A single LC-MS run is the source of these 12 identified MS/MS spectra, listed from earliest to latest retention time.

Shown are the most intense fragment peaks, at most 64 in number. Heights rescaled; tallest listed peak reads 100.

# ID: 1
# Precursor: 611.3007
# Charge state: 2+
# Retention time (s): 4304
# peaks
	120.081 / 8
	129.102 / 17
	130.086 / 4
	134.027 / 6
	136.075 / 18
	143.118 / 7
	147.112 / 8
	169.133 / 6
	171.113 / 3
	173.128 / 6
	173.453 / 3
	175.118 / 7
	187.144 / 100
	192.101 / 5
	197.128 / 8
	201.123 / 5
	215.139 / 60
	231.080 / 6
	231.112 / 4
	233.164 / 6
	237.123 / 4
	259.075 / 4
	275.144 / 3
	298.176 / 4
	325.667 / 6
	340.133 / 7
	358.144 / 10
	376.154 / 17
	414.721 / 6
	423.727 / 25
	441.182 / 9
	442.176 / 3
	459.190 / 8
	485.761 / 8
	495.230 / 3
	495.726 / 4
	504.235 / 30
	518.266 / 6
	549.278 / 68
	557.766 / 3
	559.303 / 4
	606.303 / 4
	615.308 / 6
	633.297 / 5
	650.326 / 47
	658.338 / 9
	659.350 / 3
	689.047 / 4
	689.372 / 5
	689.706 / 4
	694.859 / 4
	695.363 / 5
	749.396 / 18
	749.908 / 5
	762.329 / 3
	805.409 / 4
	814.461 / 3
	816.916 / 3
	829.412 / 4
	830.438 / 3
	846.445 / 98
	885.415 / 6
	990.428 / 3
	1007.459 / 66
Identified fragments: 175.118: y1+ +R, 549.278: y4+ +PYN, 650.326: y5+ +T, 325.667: y5++, 749.396: y6+ +V, 846.445: y7+ +P, 423.727: y7++, 1007.459: y8+ +C[+58.0055], 504.235: y8++, 215.139: b2+ +TI, 376.154: b3+ +C[+58.0055], 633.297: y5-NH3+, 414.721: y7-H2O++, 990.428: y8-NH3+, 495.230: y8-H2O++, 495.726: y8-NH3++, 197.128: b2-H2O+, 358.144: b3-H2O+, 187.144: a2+, 173.128: int. VT-CO, 201.123: int. VT, 231.080: int. C[+58.0055]P-CO, 259.075: int. C[+58.0055]P, 298.176: int. PVT, 459.190: int. C[+58.0055]PVT, 136.075: immonium Y
Interpretation: TIC[+58.0055]PVTPYNR [0.90]

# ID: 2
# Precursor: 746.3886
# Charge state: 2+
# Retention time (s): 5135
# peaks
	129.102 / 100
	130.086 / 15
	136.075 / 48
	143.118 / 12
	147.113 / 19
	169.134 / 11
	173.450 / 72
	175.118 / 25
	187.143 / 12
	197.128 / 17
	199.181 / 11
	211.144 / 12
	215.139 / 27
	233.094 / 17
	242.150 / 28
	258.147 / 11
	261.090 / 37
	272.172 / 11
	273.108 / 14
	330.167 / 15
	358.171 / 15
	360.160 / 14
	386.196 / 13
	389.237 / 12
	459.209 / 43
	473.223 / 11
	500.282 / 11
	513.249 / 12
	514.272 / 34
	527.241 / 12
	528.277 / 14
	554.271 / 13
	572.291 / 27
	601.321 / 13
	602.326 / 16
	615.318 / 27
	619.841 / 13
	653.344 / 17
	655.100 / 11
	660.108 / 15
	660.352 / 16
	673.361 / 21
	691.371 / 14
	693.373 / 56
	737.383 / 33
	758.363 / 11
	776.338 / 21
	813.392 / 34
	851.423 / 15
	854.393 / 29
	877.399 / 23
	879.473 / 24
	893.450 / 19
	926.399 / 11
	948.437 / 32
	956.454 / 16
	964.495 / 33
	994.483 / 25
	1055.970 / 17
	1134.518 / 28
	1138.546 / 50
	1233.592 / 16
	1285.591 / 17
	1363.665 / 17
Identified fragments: 147.113: y1+ +K, 389.237: y3+ +LE, 851.423: y7+, 964.495: y8+ +I, 1363.665: y12+, 358.171: b3+ +KND, 528.277: b5+ +AV, 956.454: b9+, 129.102: y1-H2O+, 130.086: y1-NH3+, 258.147: y2-H2O+, 500.282: a5+, 737.383: precursor-H2O++
Interpretation: KNDAVIDEAFLEK [0.90]
PTMs: none
Chemical formula: C66H106N16O23
Matched intensity: 22%
Residues the ladder does not order: N2-D3, A4-V5, D7-A9, L11-E12
Probably mixed in: AGIIGSTGYAGGELAR (2+), giving 175.118: y1+, 242.150: b3+, 602.326: y6+, 673.361: y7+, 893.450: y9+, 1138.546: y12+

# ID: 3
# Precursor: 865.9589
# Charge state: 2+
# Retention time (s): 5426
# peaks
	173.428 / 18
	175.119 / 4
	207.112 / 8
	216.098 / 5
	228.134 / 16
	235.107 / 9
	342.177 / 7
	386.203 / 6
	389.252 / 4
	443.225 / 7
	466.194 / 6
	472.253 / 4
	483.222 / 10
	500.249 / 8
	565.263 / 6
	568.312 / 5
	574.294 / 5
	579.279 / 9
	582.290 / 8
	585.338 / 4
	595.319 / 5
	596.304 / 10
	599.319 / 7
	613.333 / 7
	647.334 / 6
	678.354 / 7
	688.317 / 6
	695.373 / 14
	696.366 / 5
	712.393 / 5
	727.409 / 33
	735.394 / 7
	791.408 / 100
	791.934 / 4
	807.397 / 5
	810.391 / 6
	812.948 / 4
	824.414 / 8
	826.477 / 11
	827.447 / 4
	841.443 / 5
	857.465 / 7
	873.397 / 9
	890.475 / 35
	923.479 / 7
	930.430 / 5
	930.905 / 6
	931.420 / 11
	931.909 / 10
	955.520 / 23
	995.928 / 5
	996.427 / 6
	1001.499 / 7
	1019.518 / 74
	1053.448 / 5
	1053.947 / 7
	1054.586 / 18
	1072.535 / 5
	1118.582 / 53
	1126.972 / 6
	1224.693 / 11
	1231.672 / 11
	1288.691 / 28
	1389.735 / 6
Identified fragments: 175.119: y1+ +R, 389.252: y3+ +TL, 791.408: y7+, 890.475: y8+ +V, 1019.518: y9+ +E, 1118.582: y10+ +V, 1231.672: y11+ +L, 1288.691: y12+ +G, 1389.735: y13+ +T, 695.373: y13++, 228.134: b2+ +IN, 342.177: b3+ +N, 443.225: b4+ +T, 500.249: b5+ +G, 613.333: b6+ +L, 712.393: b7+ +V, 841.443: b8+ +E, 727.409: y7-CH4SO+, 826.477: y8-CH4SO+, 955.520: y9-CH4SO+, 1001.499: y9-H2O+, 1054.586: y10-CH4SO+, 1224.693: y12-CH4SO+, 483.222: b5-NH3+, 595.319: b6-H2O+, 596.304: b6-NH3+, 824.414: b8-NH3+, 923.479: b9-NH3+, 472.253: a5+, 585.338: a6+, 216.098: int. NT, 386.203: int. NTGL
Interpretation: INNTGLVEVPM(+15.99)GTTLR [0.99]
PTMs: oxidation on M11
Chemical formula: C73H127N21O25S
Matched intensity: 72%
Residues the ladder does not order: I1-N2, P10-T13, T14-L15

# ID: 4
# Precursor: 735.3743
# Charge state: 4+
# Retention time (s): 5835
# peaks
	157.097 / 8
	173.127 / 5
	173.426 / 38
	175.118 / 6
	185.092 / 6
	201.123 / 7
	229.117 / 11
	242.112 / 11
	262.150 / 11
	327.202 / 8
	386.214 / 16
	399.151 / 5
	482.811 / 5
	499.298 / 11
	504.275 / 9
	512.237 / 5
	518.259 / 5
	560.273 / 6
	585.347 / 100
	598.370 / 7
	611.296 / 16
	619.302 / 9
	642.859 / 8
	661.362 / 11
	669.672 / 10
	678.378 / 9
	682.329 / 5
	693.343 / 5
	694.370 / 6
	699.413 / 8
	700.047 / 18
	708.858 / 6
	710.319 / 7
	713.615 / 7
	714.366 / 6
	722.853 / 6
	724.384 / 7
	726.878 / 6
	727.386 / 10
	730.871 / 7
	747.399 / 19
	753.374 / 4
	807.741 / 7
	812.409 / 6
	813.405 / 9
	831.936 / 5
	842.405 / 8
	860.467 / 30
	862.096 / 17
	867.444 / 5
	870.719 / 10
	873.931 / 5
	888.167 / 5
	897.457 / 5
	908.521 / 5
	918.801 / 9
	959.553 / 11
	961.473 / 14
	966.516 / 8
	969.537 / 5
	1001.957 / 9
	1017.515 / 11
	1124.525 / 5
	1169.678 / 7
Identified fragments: 175.118: y1+ +R, 386.214: y3+ +PN, 499.298: y4+ +I, 598.370: y5+ +V, 699.413: y6+ +T, 961.473: y8+ +TC[+58.0055], 1124.525: y9+ +Y, 807.741: y21+++, 862.096: y22+++ +Y, 918.801: y24+++ +GI, 713.615: y25++++ +P, 185.092: b2+ +SP, 242.112: b3+ +G, 518.259: b5+ +IY, 722.853: b14++, 157.097: a2+, 730.871: precursor-H2O++++
Interpretation: SPGIYYGIGHDKVGKELYTC[+58.0055]TVIPNR [0.90]
Probably mixed in: DADPLVLKDLESR (2+), giving 262.150: y2+, 399.151: b4+, 504.275: y4+, 512.237: b5+, 619.302: y5+, 724.384: b7+, 747.399: y6+, 959.553: y8+, 1169.678: y10+

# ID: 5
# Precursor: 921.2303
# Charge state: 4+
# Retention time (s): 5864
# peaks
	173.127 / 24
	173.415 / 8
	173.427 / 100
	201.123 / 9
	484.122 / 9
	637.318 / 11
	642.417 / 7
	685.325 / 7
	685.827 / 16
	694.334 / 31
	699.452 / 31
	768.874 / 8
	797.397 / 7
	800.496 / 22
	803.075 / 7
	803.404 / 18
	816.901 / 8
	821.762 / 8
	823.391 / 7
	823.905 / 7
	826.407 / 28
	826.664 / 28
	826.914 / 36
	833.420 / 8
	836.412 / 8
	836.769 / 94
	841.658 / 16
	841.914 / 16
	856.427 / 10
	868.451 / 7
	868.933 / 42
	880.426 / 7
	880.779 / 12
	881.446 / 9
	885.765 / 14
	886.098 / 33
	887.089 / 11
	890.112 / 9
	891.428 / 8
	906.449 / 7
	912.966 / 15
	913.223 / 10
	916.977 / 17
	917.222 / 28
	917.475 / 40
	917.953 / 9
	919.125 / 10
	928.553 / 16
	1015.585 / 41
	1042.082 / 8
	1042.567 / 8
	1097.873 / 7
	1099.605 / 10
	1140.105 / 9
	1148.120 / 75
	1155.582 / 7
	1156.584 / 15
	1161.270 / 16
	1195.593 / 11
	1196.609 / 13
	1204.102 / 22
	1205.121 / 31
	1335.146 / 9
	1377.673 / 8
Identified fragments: 699.452: y7+, 800.496: y8+ +T, 928.553: y9+ +Q, 1015.585: y10+ +S, 1042.082: y19++, 1099.605: y20++ +D, 1148.120: y21++ +P, 1161.270: y32+++, 201.123: b2+ +TV, 637.318: b12++, 694.334: b13++ +N, 906.449: b17++, 1204.102: b22++, 803.075: b22+++, 1377.673: b25++ +PYS, 685.325: b13-H2O++, 685.827: b13-NH3++, 1195.593: b22-NH3++, 173.127: a2+, 916.977: precursor-NH3++++, 803.404: b22+++ isotope, 917.222: precursor-NH3++++ isotope, 917.475: precursor-NH3++++ 2nd isotope
Interpretation: TVGENIKGC[+58.0055]ANKNPDVIRPVENPYSQTGGIAILR [0.90]

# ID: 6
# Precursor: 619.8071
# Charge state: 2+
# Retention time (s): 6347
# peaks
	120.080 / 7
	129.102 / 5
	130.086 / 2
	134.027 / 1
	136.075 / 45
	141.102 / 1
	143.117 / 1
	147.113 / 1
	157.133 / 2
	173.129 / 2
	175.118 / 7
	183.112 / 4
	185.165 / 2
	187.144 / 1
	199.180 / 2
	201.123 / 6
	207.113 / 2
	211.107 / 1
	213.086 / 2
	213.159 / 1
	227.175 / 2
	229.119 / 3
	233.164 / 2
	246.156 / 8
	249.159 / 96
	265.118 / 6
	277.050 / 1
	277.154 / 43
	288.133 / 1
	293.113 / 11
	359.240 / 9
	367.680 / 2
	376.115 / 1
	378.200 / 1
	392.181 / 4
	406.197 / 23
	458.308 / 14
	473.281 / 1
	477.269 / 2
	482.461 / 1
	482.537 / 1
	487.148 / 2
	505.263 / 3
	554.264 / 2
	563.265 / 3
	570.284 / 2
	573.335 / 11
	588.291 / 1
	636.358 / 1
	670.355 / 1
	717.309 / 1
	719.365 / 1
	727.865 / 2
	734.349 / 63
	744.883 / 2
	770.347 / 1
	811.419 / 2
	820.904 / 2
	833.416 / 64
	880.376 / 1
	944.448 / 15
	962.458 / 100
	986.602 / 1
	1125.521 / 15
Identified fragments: 175.118: y1+ +R, 246.156: y2+ +A, 359.240: y3+ +L, 458.308: y4+ +V, 573.335: y5+ +D, 734.349: y6+ +C[+58.0055], 367.680: y6++, 833.416: y7+ +V, 962.458: y8+ +E, 1125.521: y9+ +Y, 563.265: y9++, 277.154: b2+ +LY, 406.197: b3+ +E, 505.263: b4+ +V, 880.376: b7+ +C[+58.0055]DV, 944.448: y8-H2O+, 554.264: y9-H2O++, 249.159: a2+, 378.200: a3+, 477.269: a4+, 185.165: int. VL-CO, 201.123: int. EV-CO, 211.107: int. EV-H2O, 213.159: int. VL, 229.119: int. EV, 265.118: int. YE-CO, 277.050: int. C[+58.0055]D, 293.113: int. YE, 376.115: int. VC[+58.0055]D, 392.181: int. YEV, 136.075: immonium Y
Interpretation: LYEVC[+58.0055]DVLAR [0.90]

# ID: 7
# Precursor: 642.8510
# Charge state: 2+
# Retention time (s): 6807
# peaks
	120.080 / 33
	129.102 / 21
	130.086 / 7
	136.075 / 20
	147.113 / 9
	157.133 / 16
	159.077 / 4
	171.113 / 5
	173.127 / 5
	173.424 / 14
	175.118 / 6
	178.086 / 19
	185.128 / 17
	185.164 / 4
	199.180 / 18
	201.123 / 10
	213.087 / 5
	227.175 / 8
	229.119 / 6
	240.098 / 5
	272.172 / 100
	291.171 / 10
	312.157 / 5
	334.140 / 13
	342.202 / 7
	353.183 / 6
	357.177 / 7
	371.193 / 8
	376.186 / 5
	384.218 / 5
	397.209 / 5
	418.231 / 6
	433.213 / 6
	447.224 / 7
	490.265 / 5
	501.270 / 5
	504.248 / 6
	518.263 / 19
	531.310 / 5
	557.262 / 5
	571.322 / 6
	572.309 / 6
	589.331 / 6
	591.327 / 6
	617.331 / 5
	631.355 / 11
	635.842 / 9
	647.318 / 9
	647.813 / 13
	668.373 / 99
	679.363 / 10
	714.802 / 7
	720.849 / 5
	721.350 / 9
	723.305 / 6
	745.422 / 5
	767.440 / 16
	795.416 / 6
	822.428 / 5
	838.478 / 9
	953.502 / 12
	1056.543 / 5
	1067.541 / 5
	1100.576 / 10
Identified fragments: 175.118: y1+ +R, 272.172: y2+ +P, 571.322: y5+ +LAD, 668.373: y6+ +P, 767.440: y7+ +V, 384.218: y7++, 838.478: y8+ +A, 953.502: y9+ +D, 1100.576: y10+ +F, 185.128: b2+ +AL, 447.224: b4+ +FD, 518.263: b5+ +A, 617.331: b6+ +V, 157.133: a2+, 490.265: a5+, 589.331: a6+, 171.113: int. AV, 213.087: int. DP, 334.140: int. FDA, 376.186: int. LFD, 397.209: int. PLAD, 120.080: immonium F
Interpretation: ALFDAVPLADPR [0.99]
PTMs: none
Chemical formula: C59H93N15O17
Matched intensity: 54%
Residues the ladder does not order: A1-L2, L8-D10

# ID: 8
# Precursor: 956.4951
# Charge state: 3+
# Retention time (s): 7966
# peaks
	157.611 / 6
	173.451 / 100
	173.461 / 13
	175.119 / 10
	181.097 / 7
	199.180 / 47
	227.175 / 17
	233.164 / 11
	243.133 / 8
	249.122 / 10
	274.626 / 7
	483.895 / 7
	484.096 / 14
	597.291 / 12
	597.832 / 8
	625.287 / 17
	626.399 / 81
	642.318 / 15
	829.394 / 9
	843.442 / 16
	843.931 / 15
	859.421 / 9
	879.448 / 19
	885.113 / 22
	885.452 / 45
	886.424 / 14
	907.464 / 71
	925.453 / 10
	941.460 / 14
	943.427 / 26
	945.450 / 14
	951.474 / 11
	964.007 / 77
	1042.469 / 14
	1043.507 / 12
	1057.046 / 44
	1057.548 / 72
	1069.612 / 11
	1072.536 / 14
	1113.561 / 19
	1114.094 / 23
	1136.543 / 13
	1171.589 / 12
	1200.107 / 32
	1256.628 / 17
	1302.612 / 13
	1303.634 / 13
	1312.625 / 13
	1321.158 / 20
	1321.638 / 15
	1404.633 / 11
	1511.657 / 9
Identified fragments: 175.119: y1+ +R, 626.399: y5+, 1069.612: y9+, 843.442: y15++, 907.464: y17++ +GA, 964.007: y18++ +I, 1057.046: y19++ +W, 1256.628: y23++, 1321.158: y24++ +E, 227.175: b2+ +LL, 642.318: b6+, 941.460: b8+ +LW, 1312.625: y24-NH3++, 625.287: b6-NH3+, 199.180: a2+, 243.133: int. LE, 1057.548: y19++ isotope
Interpretation: LLENGDLWIGAGTSFSHITNDPLIQR [0.90]
PTMs: none
Chemical formula: C128H199N35O40
Matched intensity: 48%
Residues the ladder does not order: N4-D6, G10-A11, G12-H17, I18-D21, P22-Q25

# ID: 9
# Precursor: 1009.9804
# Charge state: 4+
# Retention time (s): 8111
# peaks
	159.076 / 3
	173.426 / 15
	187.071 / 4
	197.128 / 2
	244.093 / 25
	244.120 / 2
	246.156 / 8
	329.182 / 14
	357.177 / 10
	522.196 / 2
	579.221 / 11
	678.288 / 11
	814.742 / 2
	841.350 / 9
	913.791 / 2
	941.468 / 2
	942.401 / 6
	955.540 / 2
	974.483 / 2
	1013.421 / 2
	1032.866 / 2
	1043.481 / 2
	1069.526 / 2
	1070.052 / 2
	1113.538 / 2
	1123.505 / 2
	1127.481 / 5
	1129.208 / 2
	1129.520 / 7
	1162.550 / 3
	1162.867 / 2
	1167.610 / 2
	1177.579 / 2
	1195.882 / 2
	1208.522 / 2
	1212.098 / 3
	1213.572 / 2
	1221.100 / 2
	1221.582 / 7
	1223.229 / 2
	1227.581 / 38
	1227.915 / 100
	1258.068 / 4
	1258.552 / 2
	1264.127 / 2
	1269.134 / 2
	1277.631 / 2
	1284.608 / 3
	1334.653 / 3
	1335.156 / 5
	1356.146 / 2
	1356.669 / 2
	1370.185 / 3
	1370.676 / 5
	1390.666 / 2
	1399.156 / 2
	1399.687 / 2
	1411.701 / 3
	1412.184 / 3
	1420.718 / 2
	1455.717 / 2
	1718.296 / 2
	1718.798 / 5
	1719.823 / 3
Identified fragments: 246.156: y2+ +AR, 522.196: y4+ +C[+58.0055]D, 579.221: y5+ +G, 678.288: y6+ +V, 841.350: y7+ +Y, 942.401: y8+ +T, 1013.421: y9+ +A, 1127.481: y10+ +N, 1043.481: y18++, 1227.581: y32+++, 187.071: b2+ +DA, 244.093: b3+ +G, 357.177: b4+ +I, 1212.098: b21++, 1399.156: b25++, 1455.717: b26++ +I, 1390.666: b25-NH3++, 159.076: a2+, 329.182: a4+, 1227.915: y32+++ isotope
Interpretation: DAGIPVVFINREPDVAEEERWASESINATYVGC[+58.0055]DAR [0.90]

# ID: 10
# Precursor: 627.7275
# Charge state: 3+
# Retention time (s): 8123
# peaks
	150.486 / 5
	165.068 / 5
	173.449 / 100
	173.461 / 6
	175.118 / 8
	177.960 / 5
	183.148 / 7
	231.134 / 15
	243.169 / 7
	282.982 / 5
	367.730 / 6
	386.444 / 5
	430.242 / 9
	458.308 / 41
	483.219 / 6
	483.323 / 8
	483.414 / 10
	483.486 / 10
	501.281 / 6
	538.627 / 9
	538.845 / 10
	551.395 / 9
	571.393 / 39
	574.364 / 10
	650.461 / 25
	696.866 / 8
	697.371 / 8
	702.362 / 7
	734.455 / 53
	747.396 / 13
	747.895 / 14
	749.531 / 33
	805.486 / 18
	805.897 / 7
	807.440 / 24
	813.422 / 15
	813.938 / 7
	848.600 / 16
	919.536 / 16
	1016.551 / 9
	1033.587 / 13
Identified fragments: 175.118: y1+ +R, 458.308: y4+ +GLI, 571.393: y5+ +L, 734.455: y6+ +Y, 367.730: y6++, 805.486: y7+ +A, 919.536: y8+ +N, 1033.587: y9+ +N, 551.395: b5+, 650.461: b6+ +V, 749.531: b7+ +V, 848.600: b8+ +V, 538.845: b10++ +NN, 574.364: b11++ +A, 1016.551: y9-NH3+
Interpretation: KPIIVVVVNNAYLGLIR [0.99]
PTMs: none
Chemical formula: C89H153N23O21
Matched intensity: 49%
Residues the ladder does not order: K1-V5, G14-I16

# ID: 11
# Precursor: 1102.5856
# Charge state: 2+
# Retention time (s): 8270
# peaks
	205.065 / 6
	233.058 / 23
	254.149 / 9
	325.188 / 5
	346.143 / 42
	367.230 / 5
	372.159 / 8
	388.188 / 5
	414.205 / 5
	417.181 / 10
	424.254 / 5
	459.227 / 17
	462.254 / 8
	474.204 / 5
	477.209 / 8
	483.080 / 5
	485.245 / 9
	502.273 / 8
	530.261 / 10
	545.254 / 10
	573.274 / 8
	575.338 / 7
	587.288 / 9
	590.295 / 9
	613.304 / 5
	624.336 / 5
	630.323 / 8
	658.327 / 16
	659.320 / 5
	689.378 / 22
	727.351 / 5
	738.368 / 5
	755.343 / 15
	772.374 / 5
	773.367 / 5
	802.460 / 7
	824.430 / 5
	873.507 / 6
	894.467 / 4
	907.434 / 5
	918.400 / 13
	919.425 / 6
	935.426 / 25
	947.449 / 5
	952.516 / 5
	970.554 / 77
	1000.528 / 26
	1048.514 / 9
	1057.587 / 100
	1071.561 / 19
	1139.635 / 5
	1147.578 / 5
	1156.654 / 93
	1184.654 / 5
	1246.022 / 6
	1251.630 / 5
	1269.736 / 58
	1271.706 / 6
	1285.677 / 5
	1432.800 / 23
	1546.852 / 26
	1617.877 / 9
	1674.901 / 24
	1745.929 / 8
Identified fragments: 462.254: y4+, 575.338: y5+ +L, 689.378: y6+ +N, 802.460: y7+ +L, 873.507: y8+ +A, 970.554: y9+ +P, 1057.587: y10+ +S, 1156.654: y11+ +V, 1269.736: y12+ +I, 1432.800: y13+ +Y, 1546.852: y14+ +N, 1617.877: y15+ +A, 1674.901: y16+ +G, 1745.929: y17+ +A, 233.058: b2+ +AC[+58.0055], 346.143: b3+ +I, 459.227: b4+ +L, 530.261: b5+ +A, 587.288: b6+ +G, 658.327: b7+ +A, 935.426: b9+ +NY, 1048.514: b10+ +I, 1147.578: b11+ +V, 1139.635: y11-NH3+, 755.343: b8-NH3+, 918.400: b9-NH3+, 205.065: a2+, 630.323: a7+, 907.434: a9+, 388.188: int. C[+58.0055]IL, 624.336: int. PALNLD
Interpretation: AC[+58.0055]ILAGANYIVSPALNLDTVK [0.90]

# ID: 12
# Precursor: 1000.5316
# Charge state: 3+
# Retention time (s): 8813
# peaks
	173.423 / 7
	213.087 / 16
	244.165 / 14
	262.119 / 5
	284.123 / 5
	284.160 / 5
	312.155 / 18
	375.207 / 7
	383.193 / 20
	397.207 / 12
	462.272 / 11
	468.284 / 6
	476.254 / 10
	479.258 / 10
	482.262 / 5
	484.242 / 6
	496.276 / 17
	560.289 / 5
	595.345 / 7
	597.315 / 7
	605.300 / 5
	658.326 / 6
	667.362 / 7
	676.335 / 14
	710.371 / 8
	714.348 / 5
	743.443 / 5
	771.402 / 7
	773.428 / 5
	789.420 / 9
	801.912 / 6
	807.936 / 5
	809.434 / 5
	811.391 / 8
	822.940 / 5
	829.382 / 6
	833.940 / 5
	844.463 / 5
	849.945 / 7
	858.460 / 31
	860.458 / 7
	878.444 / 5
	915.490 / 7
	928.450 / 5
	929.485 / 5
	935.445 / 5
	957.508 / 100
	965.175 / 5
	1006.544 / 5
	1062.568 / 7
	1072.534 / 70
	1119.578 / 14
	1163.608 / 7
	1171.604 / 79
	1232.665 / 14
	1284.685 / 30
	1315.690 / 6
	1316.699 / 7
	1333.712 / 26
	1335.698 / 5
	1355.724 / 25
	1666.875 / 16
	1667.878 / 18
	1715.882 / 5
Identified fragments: 244.165: y2+ +PK, 375.207: y3+ +M, 476.254: y4+ +T, 605.300: y5+ +E, 676.335: y6+ +A, 789.420: y7+ +L, 860.458: y8+ +A, 957.508: y9+ +P, 479.258: y9++, 1072.534: y10+ +D, 1171.604: y11+ +V, 1284.685: y12+ +I, 1355.724: y13+ +A, 1666.875: y16+ +PDV, 833.940: y16++, 462.272: b4+, 743.443: b7+ +PLA, 1119.578: b10+ +DFN, 560.289: b10++, 1232.665: b11+ +I, 1333.712: b12+ +T, 667.362: b12++, 822.940: b15++ +PDV, 1715.882: b16+ +A, 658.326: y6-H2O+, 771.402: y7-H2O+, 1062.568: y20-H2O++, 1315.690: b12-H2O+, 1316.699: b12-NH3+, 849.945: b16-NH3++, 213.087: int. PD, 262.119: int. FN, 284.123: int. DPA, 312.155: int. PDV, 383.193: int. PDVA, 397.207: int. PLAD, 482.262: int. PALAE, 496.276: int. PDVAI, 595.345: int. PDVAIV, 1667.878: y16+ isotope
Interpretation: GIKYPLADFNITPDVAIVDPALAETMPK [0.99]
PTMs: none
Chemical formula: C138H219N31O41S
Matched intensity: 80%
Residues the ladder does not order: G1-Y4, P5-A7, D8-N10, P13-V15, P27-K28

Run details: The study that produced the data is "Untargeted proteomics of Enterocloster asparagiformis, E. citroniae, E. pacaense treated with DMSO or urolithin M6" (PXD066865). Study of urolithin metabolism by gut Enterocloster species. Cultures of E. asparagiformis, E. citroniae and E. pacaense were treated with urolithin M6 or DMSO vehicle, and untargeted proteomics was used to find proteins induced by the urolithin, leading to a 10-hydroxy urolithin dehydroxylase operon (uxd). The sample: material: cell lysate; treatment: vehicle (DMSO); time: 4 h. Proteins were subjected to digestion with trypsin. The instrument in this experiment was Orbitrap Fusion.